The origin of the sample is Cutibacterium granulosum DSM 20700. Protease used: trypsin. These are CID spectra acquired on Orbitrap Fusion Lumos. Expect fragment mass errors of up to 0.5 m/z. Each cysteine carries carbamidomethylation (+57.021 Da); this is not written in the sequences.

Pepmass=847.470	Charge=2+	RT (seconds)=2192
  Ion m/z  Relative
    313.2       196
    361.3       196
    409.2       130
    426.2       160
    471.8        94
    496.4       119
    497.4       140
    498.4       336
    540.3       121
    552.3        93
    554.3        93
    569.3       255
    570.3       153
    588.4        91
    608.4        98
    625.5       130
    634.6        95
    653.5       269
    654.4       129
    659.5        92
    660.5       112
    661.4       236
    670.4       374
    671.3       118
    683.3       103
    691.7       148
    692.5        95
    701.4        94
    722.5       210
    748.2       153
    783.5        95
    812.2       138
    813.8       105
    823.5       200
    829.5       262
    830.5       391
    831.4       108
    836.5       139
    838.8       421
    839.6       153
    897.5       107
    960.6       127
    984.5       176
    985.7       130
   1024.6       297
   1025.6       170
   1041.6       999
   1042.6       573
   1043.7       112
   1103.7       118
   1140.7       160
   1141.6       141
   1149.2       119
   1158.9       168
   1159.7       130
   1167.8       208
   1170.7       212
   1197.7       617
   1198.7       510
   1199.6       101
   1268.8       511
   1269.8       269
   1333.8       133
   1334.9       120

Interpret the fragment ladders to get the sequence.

The precursor, m/z 847.470 with charge state 2+, has neutral mass 1692.925 Da.

y series (read from the C-terminus; start 19.018, water plus a proton):
y 361.3: +342.3 = a gap that fits R + W (order open)
y 498.4: +137.1 = H
y 569.3: +70.9 = A
y 670.4: +101.1 = T
y 783.5: +113.1 = L/I
y 897.5: +114.0 = N
y 984.5: +87.0 = S
y 1041.6: +57.1 = G
y 1140.7: +99.1 = V
y 1197.7: +57.0 = G
y 1268.8: +71.1 = A
From the last y ion to the whole peptide (MH+): 425.1 = residues left unassigned

The b series is read from the N-terminus and starts from a proton (1.007):
b 313.2: +312.2 = perhaps R + R
b 426.2: +113.0 = L/I
b 497.4: +71.2 = A
b 554.3: +56.9 = G
b 653.5: +99.2 = V
b 1333.8: +680.3 = residues left unassigned
Going from the last b ion to the whole peptide (MH+ minus water): 342.1 = a gap that fits R + W (order open)

These singly charged ions give only part of the sequence: {312.2}LAGVGSNLTAH{342.3}. Leu and Ile weigh the same, so both are written L.

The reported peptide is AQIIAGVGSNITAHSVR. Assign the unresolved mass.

312.2: AQI, 312.180 by calculation
342.3: SVR, 342.202 by calculation
The whole peptide comes to 1692.927 Da, against 1692.925 measured.

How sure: 0.99
Interpreted peaks: 361.3 -> y(3), 498.4 -> y(4), 569.3 -> y(5), 670.4 -> y(6), 783.5 -> y(7), 897.5 -> y(8), 984.5 -> y(9), 1041.6 -> y(10), 1140.7 -> y(11), 1197.7 -> y(12), 1268.8 -> y(13), 812.2 -> y(16)++, 313.2 -> b(3), 426.2 -> b(4), 497.4 -> b(5), 554.3 -> b(6), 653.5 -> b(7), 1333.8 -> b(14), 552.3 -> y(5)-NH3, 409.2 -> b(4)-NH3, 625.5 -> a(7), 1024.6 -> b(11) or y(10)-NH3, 838.8 -> precursor-H2O++, 654.4 -> b(7) M+1, 671.3 -> y(6) M+1, 985.7 -> y(9) M+1, 1042.6 -> y(10) M+1, 1141.6 -> y(11) M+1, 1198.7 -> y(12) M+1, 1269.8 -> y(13) M+1, 1334.9 -> b(14) M+1